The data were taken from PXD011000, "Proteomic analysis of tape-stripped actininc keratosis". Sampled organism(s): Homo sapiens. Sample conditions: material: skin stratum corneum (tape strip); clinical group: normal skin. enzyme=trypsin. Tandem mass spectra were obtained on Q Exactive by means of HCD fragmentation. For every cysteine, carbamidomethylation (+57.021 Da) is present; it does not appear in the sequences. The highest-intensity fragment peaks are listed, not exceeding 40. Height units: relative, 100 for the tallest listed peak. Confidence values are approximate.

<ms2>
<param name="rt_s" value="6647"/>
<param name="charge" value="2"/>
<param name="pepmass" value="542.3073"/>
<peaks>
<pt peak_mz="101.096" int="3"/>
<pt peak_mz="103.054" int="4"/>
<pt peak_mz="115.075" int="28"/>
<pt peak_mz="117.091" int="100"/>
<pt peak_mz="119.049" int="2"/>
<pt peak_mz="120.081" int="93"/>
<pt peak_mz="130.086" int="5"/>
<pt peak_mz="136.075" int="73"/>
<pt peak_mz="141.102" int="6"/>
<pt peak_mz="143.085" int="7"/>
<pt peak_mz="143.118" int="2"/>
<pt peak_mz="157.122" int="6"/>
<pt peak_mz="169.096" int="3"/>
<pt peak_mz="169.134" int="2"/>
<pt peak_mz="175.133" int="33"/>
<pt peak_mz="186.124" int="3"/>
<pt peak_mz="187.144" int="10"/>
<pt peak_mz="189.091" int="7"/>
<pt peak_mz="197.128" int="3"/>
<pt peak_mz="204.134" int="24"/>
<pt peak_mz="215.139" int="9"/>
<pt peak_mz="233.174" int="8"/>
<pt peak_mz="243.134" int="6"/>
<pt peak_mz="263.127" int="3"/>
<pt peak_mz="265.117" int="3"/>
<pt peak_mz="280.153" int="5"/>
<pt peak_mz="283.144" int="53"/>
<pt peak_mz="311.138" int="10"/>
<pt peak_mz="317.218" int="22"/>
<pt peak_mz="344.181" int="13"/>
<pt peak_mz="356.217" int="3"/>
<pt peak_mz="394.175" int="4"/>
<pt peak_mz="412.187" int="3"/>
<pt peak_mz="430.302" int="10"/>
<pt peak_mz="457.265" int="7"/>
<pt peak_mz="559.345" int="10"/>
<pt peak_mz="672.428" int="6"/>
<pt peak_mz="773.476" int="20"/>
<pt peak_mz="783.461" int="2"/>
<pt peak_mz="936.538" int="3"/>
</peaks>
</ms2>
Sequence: unknown
Precursor neutral mass: 1082.600 Da